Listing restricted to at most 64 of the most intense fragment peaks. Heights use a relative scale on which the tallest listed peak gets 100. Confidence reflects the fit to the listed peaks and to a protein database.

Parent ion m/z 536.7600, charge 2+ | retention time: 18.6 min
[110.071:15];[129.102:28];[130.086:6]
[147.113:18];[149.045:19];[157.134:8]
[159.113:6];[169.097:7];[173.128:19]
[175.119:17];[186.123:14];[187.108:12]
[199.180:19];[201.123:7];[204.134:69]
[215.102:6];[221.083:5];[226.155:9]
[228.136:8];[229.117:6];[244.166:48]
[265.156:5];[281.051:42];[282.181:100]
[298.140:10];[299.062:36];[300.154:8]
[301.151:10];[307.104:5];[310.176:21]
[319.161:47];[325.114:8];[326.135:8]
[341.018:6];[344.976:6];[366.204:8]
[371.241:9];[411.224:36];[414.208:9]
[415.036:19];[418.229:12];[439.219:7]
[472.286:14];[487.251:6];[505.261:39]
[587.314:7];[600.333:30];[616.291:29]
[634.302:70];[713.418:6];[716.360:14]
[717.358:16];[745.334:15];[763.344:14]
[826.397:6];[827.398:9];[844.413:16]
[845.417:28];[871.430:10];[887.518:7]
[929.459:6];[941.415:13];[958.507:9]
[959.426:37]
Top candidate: IN[Ammonia-loss]VEESVDGK, 70%
Fragment matches: 282.181 a3; 634.302 y6; 204.134 y2; 319.161 y3; 505.261 y5; 959.426 y9; 411.224 a4; 616.291 y6-H2O; 129.102 y1-H2O; 310.176 b3; 147.113 y1; 745.334 y7-H2O; 763.344 y7; 186.123 y2-H2O; 941.415 y9-H2O; 187.108 y2-NH3; 418.229 y4; 301.151 y3-H2O; 326.135 int. N[Ammonia-loss]VE; 201.123 int. VE-CO; 439.219 b4; 130.086 y1-NH3; 215.102 int. VD; 229.117 int. VE; 487.251 y5-H2O

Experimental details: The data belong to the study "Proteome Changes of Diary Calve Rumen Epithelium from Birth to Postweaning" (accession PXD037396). This one is from Bos taurus. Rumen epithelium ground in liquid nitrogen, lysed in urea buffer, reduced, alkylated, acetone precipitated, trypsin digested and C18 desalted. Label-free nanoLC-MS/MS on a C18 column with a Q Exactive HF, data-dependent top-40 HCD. Experimental condition: strain: Holstein; material: rumen epithelium. Proteolytic enzyme: trypsin. Fragmentation was carried out by HCD, with Q Exactive HF as the instrument.